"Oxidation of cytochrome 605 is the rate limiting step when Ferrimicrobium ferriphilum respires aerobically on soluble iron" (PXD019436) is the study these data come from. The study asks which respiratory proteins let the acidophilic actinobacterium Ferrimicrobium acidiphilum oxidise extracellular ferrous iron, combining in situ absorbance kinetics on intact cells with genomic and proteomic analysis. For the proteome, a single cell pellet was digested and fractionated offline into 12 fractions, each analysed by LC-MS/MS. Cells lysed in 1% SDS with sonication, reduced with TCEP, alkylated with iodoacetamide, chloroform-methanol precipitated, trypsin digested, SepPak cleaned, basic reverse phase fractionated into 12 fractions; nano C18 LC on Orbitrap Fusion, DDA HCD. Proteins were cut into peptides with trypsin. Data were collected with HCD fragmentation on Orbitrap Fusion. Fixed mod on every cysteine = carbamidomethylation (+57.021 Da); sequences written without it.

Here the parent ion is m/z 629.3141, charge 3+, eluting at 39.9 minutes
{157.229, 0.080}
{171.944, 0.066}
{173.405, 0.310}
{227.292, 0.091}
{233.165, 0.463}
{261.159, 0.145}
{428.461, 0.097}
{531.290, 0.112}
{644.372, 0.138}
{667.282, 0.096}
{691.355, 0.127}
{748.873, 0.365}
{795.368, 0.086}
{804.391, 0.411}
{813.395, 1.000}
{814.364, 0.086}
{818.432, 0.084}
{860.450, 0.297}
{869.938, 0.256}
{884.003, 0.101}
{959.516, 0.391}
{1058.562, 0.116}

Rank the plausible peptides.
1) FLQ(deam)N(deam)GDHIVSEIEGIGR, confident

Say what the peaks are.
a2 = 233.165 | b2 = 261.159 | y5 = 531.290 | y6 = 644.372 | y13²⁺ = 691.355 | y14²⁺ = 748.873 | y15-H2O²⁺ = 804.391 | y15²⁺ = 813.395 | y8 = 860.450 | y16²⁺ = 869.938 | y9 = 959.516